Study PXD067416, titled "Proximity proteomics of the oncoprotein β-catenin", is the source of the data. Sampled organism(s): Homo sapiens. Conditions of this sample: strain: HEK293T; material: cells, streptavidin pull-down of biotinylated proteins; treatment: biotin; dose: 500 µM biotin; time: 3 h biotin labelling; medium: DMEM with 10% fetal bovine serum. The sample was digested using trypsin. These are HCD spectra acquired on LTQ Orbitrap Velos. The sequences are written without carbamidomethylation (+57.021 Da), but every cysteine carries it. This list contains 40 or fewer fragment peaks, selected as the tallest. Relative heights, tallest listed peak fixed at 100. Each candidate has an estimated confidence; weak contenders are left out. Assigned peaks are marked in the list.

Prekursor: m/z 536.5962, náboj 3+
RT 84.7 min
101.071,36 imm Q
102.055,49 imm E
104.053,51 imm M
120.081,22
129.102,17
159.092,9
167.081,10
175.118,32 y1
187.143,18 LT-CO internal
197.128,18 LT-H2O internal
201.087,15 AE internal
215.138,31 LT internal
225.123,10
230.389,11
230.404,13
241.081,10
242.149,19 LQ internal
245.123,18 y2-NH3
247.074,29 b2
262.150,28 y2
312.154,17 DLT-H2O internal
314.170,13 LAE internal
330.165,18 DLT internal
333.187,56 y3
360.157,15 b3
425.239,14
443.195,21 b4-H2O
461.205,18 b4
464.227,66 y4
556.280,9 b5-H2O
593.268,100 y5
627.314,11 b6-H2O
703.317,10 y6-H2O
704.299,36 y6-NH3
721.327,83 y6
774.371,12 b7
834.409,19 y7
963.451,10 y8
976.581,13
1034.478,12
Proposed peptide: MDLTLAELQEMASR
Posterior probability: 99%
Chemical formula: C66H114N18O24S2
Monoisotopic mass: 1606.7695 Da
Matched intensity: 86%
Cleavages seen: 11 of 13
Precursor neutral mass: 1606.767 Da
Residues the ladder does not order: M1-D2, L5-A6